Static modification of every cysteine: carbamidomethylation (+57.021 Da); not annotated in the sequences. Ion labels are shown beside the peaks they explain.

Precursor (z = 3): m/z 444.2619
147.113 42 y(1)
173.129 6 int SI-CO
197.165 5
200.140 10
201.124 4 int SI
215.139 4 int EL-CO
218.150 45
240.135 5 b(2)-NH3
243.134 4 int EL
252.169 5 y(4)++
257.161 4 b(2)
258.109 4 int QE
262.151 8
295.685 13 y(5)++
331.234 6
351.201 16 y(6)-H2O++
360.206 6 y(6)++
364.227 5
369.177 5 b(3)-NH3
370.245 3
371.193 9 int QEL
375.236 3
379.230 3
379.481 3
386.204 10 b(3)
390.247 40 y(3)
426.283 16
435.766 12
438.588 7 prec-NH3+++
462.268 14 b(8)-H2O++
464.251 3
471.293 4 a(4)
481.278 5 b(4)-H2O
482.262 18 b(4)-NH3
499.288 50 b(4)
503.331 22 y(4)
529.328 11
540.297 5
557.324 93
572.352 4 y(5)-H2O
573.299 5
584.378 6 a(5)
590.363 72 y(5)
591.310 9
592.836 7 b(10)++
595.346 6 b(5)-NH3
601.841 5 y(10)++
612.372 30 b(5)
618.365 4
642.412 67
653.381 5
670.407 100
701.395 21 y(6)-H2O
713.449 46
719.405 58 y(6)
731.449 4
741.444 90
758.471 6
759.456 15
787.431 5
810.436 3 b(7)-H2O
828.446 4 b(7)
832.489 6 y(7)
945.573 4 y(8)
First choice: KQELIESISRK (near certain, 99%)
Modified residues: none | Theoretical neutral mass: 1329.7616 Da | Bond coverage: 9 of 10 | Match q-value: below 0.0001
Probably mixed in: RIVGMIAK (2+), giving 218.15 y(2), 331.23 y(3), 426.28 b(4), 557.32 b(5), 618.37 y(6), 670.41 b(6), 731.45 y(7), 741.44 b(7)

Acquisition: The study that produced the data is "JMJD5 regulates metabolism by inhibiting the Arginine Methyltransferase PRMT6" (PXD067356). Organisms in this study: Homo sapiens and Mus musculus. The study asks how the dioxygenase JMJD5 acts on its targets and identifies arginine hydroxylation of ISY1, which then inhibits PRMT6. These runs analyse ISY1 in the presence of wild-type or catalytically dead JMJD5, in triplicate, presumably to detect the JMJD5-dependent hydroxylation. Sample details: genotype: JMJD5 catalytically dead mutant. The proteins were cleaved with trypsin. MS/MS on Orbitrap Fusion Lumos, fragmentation by HCD.